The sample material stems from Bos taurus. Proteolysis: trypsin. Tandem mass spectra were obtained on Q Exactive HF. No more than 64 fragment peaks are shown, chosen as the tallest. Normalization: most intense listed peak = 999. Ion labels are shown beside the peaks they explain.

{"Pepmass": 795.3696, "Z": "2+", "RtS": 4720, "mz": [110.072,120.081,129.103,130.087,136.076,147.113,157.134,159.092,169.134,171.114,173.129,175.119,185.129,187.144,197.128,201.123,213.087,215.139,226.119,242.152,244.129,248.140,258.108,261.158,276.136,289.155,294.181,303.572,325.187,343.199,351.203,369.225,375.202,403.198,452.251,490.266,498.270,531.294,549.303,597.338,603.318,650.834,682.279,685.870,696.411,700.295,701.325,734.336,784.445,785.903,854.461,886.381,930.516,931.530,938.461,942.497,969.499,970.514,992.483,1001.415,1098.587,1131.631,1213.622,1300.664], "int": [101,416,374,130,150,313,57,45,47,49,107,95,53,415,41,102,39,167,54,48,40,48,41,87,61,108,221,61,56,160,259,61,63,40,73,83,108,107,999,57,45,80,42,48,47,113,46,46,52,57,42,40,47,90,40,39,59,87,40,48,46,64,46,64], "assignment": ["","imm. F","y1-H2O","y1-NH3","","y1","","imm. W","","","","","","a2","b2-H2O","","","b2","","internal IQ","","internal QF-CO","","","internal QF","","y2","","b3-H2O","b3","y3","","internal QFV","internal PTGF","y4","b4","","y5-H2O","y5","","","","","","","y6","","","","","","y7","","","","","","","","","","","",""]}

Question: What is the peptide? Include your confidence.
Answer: TIQFVDWC(triox)PTGFK (prob. 90%)

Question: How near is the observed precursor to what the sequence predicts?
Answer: By calculation the m/z is 795.3689, which means an error of +0.9 ppm.

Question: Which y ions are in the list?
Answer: y1, y2, y3, y4, y5, y6 and y7.

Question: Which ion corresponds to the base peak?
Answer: At m/z 549.303 the ion is y5, which denotes the last 5 residues (PTGFK), charge 1+.

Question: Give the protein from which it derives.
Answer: Tubulin alpha-1C chain (TUBA1C, Q3ZCJ7), residues 340 to 352 (not unique: other genes encoding it, 8).